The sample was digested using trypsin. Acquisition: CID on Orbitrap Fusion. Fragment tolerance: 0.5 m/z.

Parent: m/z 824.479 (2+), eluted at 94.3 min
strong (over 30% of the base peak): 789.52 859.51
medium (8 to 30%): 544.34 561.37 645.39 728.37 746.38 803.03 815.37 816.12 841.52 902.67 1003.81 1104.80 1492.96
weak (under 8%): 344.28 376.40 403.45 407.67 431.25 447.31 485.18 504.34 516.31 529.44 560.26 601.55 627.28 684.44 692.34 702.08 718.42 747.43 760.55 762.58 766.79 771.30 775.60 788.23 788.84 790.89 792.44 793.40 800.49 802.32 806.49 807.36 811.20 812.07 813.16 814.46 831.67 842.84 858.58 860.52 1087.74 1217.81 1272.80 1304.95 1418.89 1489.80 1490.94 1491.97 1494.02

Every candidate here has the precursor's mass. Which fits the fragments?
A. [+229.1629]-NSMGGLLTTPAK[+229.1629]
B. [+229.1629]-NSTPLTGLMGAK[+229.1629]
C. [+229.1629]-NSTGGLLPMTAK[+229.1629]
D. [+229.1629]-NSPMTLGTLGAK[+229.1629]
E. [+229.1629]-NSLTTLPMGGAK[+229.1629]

E

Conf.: 0.99
Marked peaks: 376.40 -> y1 +K[+229.1629]; 447.31 -> y2 +A; 504.34 -> y3 +G; 561.37 -> y4 +G; 692.34 -> y5 +M; 789.52 -> y6 +P; 902.67 -> y7 +L; 1003.81 -> y8 +T; 1104.80 -> y9 +T; 1217.81 -> y10 +L; 1304.95 -> y11 +S; 344.28 -> b1 +[+229.1629]-N; 431.25 -> b2 +S; 544.34 -> b3 +L; 645.39 -> b4 +T; 746.38 -> b5 +T; 859.51 -> b6 +L; 1272.80 -> b11; 728.37 -> b5-H2O; 841.52 -> b6-H2O; 403.45 -> a2; 516.31 -> a3; 831.67 -> a6; 815.37 -> precursor-H2O²⁺; 747.43 -> b5 iso1; 860.52 -> b6 iso1